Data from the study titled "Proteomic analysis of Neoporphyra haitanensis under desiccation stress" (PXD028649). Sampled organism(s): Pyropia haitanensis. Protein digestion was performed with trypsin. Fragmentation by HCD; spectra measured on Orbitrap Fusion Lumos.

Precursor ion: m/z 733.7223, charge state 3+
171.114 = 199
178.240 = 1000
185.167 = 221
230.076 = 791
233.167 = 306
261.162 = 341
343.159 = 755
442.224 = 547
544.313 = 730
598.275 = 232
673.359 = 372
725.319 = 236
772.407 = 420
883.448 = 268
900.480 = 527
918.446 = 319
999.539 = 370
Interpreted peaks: y5 = 544.313, y6 +E = 673.359, y7 +V = 772.407, y8 +Q = 900.480, y9 +V = 999.539, b2 +DN = 230.076, b3 +I = 343.159, b4 +V = 442.224, y8-NH3 = 883.448
Candidates:
1. DNIVIVSSESGVVQVEPSNVK | 0.90
Modified residues: none
Molecular formula: C94H159N25O35
Calculated mass: 2198.1430 Da
Precursor error: +0.9 ppm
Backbone bonds with an ion: 8 of 20
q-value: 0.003
Order taken from the database: D1-N2, I5-V12, P17-K21